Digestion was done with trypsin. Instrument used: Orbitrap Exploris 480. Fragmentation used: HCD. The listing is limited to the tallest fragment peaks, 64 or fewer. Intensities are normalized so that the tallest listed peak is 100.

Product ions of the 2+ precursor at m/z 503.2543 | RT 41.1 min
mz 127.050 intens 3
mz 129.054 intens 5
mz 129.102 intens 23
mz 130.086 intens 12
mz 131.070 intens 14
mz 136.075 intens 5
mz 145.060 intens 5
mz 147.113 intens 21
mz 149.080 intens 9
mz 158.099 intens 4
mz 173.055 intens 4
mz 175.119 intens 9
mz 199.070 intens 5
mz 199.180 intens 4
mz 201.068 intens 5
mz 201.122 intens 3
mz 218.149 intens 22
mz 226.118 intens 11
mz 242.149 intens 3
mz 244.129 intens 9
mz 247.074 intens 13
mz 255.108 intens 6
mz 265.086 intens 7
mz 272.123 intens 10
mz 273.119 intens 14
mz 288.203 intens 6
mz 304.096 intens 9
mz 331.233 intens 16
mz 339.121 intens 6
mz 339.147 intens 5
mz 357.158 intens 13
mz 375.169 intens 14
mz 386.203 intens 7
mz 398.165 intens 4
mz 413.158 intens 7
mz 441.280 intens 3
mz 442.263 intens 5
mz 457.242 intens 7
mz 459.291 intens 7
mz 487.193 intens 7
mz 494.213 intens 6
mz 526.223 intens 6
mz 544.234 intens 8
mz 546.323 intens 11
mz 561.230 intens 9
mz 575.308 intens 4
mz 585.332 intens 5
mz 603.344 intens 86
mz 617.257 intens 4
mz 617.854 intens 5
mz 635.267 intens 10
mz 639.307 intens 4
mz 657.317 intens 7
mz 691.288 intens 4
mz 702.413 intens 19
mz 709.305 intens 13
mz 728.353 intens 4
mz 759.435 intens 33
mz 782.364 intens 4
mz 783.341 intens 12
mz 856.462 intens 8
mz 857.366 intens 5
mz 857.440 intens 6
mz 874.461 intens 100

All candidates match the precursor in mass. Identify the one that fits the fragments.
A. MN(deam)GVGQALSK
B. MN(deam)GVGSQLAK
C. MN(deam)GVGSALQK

The answer is B, MN(deam)GVGSQLAK. b and y ions matched: 8 for A, 11 for B and 9 for C.

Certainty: firm, 99%
What each peak is: {"147.11": "y1", "218.15": "y2", "331.23": "y3", "459.29": "y4", "546.32": "y5", "603.34": "y6", "702.41": "y7", "759.44": "y8", "874.46": "y9", "247.07": "b2", "304.10": "b3", "129.10": "y1-H2O", "130.09": "y1-NH3", "201.12": "y2-NH3", "441.28": "y4-H2O", "442.26": "y4-NH3", "585.33": "y6-H2O", "857.44": "y9-NH3", "127.05": "internal GS-H2O", "145.06": "internal GS", "173.06": "internal N(deam)G", "226.12": "internal VGS-H2O", "242.15": "internal QL", "244.13": "internal VGS", "255.11": "internal GSQ-H2O", "272.12": "internal N(deam)GV", "273.12": "internal GSQ", "386.20": "internal GSQL"}